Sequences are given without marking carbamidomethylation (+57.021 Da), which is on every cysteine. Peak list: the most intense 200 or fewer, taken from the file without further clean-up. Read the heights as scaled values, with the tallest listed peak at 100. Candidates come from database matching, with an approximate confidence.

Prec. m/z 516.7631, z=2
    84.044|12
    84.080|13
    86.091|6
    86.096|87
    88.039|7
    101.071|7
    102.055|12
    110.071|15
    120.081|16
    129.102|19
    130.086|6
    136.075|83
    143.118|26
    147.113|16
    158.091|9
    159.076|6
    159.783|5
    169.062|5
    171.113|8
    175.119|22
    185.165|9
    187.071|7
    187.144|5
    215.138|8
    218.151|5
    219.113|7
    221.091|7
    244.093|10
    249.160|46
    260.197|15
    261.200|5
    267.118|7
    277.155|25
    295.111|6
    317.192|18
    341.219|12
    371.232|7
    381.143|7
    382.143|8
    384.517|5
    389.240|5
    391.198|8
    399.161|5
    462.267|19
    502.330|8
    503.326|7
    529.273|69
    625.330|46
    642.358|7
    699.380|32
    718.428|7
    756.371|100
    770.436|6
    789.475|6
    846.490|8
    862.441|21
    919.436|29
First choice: LYMYSISR (confident)
Chemical formula: C47H73N11O13S | Theoretical neutral mass: 1031.5110 Da | Error: +0.6 ppm | Cleavages seen: 5 of 7 | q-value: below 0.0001 | Source protein: Rab GDP dissociation inhibitor (TGME49_202380, A0A125YTR8) | Protein positions: 219-226 | Taxon: Toxoplasma gondii | Order taken from the database: S5-S7
Peak annotations:
* 175.119 = y1
* 462.267 = y4
* 625.330 = y5
* 756.371 = y6
* 919.436 = y7
* 277.155 = b2
* 158.091 = y1-NH3
* 249.160 = a2
* 267.118 = int(YM-CO)
* 295.111 = int(YM)
* 382.143 = int(MYS)
* 86.096 = imm L/I
* 136.075 = imm Y

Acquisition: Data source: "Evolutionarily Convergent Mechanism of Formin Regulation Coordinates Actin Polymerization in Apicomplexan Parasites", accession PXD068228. The sample derives from Toxoplasma gondii ME49. Sample conditions: strain: ME49; extract: in-gel tryptic digest. Proteins were cut into peptides with trypsin. Data were collected on Orbitrap Eclipse.